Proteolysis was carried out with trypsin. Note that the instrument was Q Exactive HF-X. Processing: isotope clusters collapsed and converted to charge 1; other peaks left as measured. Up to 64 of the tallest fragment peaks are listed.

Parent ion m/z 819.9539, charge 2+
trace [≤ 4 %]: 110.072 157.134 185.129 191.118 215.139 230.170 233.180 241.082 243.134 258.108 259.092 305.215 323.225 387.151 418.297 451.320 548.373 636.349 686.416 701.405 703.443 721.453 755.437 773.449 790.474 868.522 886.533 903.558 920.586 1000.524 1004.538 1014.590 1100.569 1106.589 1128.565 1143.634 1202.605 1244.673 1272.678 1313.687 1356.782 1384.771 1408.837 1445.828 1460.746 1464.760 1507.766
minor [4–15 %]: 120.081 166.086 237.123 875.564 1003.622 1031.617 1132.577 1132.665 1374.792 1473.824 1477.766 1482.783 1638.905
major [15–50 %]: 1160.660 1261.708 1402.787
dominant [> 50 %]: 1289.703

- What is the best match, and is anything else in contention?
  (+304.21)-RIESLQEEIAF
Match probability: 0.99
Alternatives: none in contention

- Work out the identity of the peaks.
  imm(F) (120.081) | internal-IA-CO (157.134) | y1 (166.086) | internal-IA (185.129) | internal-IE-CO (215.139) | y2 (237.123) | internal-EE-H2O (241.082) | internal-IE (243.134) | internal-QE (258.108) | internal-EE (259.092) | whole tag (305.215) | internal-QEE (387.151) | b8-H2O²⁺ (636.349) | b3-NH3 (686.416) | b3 (703.443) | b4-NH3 (773.449) | b4 (790.474) | a5 (875.564) | b5-NH3 (886.533) | b5 (903.558) | a6 (1003.622) | b6-NH3 (1014.590) | b6 (1031.617) | a7 (1132.665) | b7-NH3 (1143.634) | b7 (1160.660) | a8 (1261.708) | b8-NH3 (1272.678) | b8 (1289.703) | a9 (1374.792) | b9-H2O (1384.771) | b9 (1402.787) | a10 (1445.828) | b10 (1473.824) | prec (1638.905)

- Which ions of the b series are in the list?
  b3, b4, b5, b6, b7, b8, b9 and b10.

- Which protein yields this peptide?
  Desmin (DES, A0A9F2KTA2), residues 217 to 227.

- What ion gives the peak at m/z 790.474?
  m/z 790.474 = b4; the first 4 residues (RIES), charge 1+.

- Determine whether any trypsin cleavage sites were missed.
  Missed sites: 1, after R1.